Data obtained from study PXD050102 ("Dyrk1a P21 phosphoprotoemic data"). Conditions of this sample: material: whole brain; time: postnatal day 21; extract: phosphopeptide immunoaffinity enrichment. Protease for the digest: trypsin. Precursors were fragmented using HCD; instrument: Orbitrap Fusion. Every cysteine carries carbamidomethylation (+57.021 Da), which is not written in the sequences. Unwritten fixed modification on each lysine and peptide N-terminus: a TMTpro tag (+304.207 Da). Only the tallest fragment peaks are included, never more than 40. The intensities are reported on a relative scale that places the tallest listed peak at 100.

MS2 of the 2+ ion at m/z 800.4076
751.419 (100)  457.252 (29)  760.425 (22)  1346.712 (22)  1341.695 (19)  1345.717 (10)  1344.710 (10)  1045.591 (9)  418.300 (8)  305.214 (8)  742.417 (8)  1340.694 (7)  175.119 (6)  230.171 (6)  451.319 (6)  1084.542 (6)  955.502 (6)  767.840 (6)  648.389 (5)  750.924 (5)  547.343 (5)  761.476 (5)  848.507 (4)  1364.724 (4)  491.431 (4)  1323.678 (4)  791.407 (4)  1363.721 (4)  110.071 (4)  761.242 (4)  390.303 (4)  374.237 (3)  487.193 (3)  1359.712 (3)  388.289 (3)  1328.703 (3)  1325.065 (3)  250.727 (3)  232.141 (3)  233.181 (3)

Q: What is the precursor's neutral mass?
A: 1598.801 Da, from (m/z − 1.00728) × 2.

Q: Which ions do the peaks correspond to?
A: 175.119 = y1+ | 232.141 = y2+ | 457.252 = y4+ | 418.300 = b1+ | 547.343 = b2+ | 648.389 = b3+ | 761.476 = b4+ | 848.507 = b5+ | 955.502 = y9-H3PO4+ | 1084.542 = y10-H3PO4+ | 1045.591 = b7-H3PO4+ | 390.303 = a1+ | 751.419 = precursor-H3PO4++ | 791.407 = precursor-H2O++ | 305.214 = whole tag

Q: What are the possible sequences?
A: LETLSQS(+79.97)PQGR - 0.99

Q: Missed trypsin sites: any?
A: None.